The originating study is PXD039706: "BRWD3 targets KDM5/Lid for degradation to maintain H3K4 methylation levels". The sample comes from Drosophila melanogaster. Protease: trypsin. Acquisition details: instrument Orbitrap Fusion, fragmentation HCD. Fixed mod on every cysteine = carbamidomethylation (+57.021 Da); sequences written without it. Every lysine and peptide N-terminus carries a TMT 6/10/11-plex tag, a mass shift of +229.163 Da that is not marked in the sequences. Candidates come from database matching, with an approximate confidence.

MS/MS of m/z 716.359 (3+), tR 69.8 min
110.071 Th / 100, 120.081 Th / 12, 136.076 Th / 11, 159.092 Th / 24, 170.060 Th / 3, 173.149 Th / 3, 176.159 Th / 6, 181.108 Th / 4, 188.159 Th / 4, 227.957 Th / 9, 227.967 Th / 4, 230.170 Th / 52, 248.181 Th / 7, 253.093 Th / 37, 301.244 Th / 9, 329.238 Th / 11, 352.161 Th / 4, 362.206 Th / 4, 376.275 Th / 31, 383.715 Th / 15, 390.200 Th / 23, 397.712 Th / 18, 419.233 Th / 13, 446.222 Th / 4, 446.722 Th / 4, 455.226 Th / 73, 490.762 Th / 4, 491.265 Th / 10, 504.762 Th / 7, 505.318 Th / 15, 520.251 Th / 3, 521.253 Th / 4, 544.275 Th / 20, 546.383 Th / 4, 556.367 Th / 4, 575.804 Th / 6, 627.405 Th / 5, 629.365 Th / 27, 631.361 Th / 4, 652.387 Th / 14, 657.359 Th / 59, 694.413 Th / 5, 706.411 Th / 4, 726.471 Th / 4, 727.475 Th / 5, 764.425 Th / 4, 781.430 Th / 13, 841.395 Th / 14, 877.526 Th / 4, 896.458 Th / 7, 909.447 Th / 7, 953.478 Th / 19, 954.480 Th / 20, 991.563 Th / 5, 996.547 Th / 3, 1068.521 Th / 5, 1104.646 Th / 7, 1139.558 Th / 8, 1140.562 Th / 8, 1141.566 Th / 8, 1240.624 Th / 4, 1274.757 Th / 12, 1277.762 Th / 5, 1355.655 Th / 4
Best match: CPGLHDVWGDEFEK [99%]
PTMs: only the fixed ones
Molecular formula: C91[13C]8H145N21[15N]2O28S
Bond coverage: 12 of 13
Protein match: Ribonucleoside-diphosphate reductase large subunit (RnrL, P48591)
Organism: Drosophila melanogaster
Precursor neutral mass: 2146.055 Da
Residues whose order the peaks leave open: P2-G3
Peak annotations: y1 (376.275) | y2 (505.318) | y3 (652.387) | y4 (781.430) | y5 (896.458) | y6 (953.478) | y7 (1139.558) | b1 (390.200) | b3 (544.275) | b4 (657.359) | b5²⁺ (397.712) | b6 (909.447) | b6²⁺ (455.226) | b7²⁺ (504.762) | b6-H2O²⁺ (446.222) | a1 (362.206) | a4 (629.365) | internal HD (253.093) | internal HDV (352.161) | internal PGLHD (520.251) | imm H (110.071) | imm F (120.081) | imm W (159.092) | whole tag (230.170) | b6-H2O²⁺ isotope (446.722) | y6 isotope (954.480) | y7 isotope (1140.562) | y7 2nd isotope (1141.566)